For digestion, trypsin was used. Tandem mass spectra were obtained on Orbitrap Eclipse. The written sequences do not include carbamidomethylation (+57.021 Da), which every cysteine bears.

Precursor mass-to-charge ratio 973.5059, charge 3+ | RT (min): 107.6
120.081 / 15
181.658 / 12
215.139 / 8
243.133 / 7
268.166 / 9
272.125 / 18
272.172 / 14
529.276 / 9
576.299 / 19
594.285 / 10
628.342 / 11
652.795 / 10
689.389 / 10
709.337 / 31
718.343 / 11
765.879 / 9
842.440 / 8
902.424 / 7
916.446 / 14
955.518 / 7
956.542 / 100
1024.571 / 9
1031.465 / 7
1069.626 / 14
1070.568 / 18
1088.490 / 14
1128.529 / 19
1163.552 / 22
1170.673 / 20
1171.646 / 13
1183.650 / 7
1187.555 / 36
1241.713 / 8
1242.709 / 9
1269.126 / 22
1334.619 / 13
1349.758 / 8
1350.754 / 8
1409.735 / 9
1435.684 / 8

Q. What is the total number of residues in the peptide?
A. It contains 27 residues.

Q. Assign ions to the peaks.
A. {"576.299": "y5", "689.389": "y6", "956.542": "y9", "1069.626": "y10", "1170.673": "y11", "1241.713": "y12", "215.139": "b2", "902.424": "b8", "1031.465": "b9", "1088.490": "b10", "1187.555": "b11", "594.285": "b11^2", "1334.619": "b12", "1435.684": "b13", "718.343": "b13^2", "709.337": "b13-H2O^2", "765.879": "b14-H2O^2", "916.446": "b17-H2O^2", "243.133": "int. LE", "268.166": "int. PAV", "120.081": "imm F", "1242.709": "y12 13C"}

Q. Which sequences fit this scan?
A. ITGERETDEGVFTLEATLPAVISVNEK - 99%
Probably mixed in: DGVIPPTLNYETPDPEIDLDVVAGEPR [z=3] - b3 272.125, y2 272.172, y5 529.276, y6 628.342, y8 842.440, y9 955.518, y13 1409.735